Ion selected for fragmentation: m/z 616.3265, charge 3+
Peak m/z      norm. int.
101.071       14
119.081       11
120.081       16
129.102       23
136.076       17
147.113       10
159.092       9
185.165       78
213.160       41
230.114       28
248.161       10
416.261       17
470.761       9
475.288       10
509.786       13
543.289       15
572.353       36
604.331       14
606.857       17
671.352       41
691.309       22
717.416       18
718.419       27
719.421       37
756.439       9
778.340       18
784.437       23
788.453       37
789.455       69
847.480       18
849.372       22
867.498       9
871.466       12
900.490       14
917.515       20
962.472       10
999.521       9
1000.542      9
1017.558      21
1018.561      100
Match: SLKLDNLTIASPDMGGSK, fairly high, 90%
Calculated monoisotopic mass: 1845.9506 Da; Precursor error: +3.8 ppm; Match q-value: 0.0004; Species: Cellulophaga lytica; Precursor neutral mass: 1845.958 Da; Residues whose order the peaks leave open: S1-I9, P12-S17
Peak assignments: 147.113 y_1 | 691.309 y_7 | 778.340 y_8 | 849.372 y_9 | 129.102 y_1-H2O | 871.466 y_17-H2O++ | 867.498 b_8-H2O
Likely co-fragmented peptide: LVTQALENLTK (2+, m/z 615.36): 213.160 b_2 | 248.161 y_2 | 475.288 y_4 | 604.331 y_5 | 717.416 y_6 | 788.453 y_7 | 1017.558 y_9

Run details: The study covers Cellulophaga lytica and Pseudosulfitobacter pseudonitzschiae. Sample details: material: cells from agar colonies; medium: RMAR agar (1.2% agar). The digest was prepared with trypsin. Fragmentation was carried out by HCD, with Orbitrap Exploris 480 as the instrument.